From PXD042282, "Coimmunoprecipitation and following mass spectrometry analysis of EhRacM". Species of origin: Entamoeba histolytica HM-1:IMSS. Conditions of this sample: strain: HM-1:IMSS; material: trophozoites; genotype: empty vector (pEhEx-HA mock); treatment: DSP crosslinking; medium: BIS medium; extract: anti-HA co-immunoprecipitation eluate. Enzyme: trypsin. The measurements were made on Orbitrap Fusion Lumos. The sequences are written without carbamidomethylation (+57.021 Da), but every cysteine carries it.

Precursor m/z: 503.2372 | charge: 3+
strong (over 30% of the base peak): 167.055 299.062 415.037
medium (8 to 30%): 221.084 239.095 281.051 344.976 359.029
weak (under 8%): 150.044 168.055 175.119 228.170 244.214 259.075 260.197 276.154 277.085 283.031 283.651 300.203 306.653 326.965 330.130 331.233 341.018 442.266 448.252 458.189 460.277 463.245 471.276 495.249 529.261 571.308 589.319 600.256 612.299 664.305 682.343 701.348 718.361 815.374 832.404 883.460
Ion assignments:
228.170 → b2
260.197 → y2
331.233 → y3
442.266 → y4-18
460.277 → y4
529.261 → b5
571.308 → y5-18
589.319 → y5
612.299 → b6-64
718.361 → y6
815.374 → y7-17
832.404 → y7
Sequence: VKGDEM(ox)NEEEAIK
Confidence in the match: high
Chemical formula: C61H102N16O26S | Calculated mass: 1506.6872 Da | Error: +1.7 ppm | Explained intensity: 8% | Cleavages seen: 8 of 12 | Taxon: Entamoeba histolytica | Precursor neutral mass: 1506.690 Da | Order not fixed by the main ion series: V1-K2, G3-E5, I12-K13